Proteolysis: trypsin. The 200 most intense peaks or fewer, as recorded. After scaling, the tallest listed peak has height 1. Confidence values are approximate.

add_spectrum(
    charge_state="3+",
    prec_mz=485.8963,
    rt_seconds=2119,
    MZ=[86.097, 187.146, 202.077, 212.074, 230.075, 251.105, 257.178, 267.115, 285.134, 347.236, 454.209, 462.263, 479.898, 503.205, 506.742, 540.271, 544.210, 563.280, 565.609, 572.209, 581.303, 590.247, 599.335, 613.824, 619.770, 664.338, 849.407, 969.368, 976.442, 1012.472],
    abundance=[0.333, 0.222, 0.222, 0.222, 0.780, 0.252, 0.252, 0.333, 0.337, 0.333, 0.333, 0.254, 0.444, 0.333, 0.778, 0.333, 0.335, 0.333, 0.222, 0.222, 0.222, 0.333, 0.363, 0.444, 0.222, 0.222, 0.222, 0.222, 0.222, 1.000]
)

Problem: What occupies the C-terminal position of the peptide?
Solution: It is lysine (K).

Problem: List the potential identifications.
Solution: DNTIYSYHDSIK (99%)

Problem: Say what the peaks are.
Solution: [(86.097, "L/I immonium"), (230.075, "b2"), (347.236, "y3"), (462.263, "y4"), (479.898, "precursor-H2O 3+"), (506.742, "y8 2+"), (563.280, "y9 2+"), (581.303, "y5-H2O"), (590.247, "b5-NH3"), (849.407, "y7"), (1012.472, "y8")]

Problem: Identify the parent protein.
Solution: HtrA (htrA, A0A139YXU4, Helicobacter pylori), residues 39 to 50.

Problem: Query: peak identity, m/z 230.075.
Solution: The annotation at m/z 230.075 is b2, which stands for the first 2 residues (DN), charge 1+.

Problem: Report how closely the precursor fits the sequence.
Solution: Calculated m/z: 485.8965; error: -0.5 ppm.

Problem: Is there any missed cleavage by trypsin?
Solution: Zero missed sites.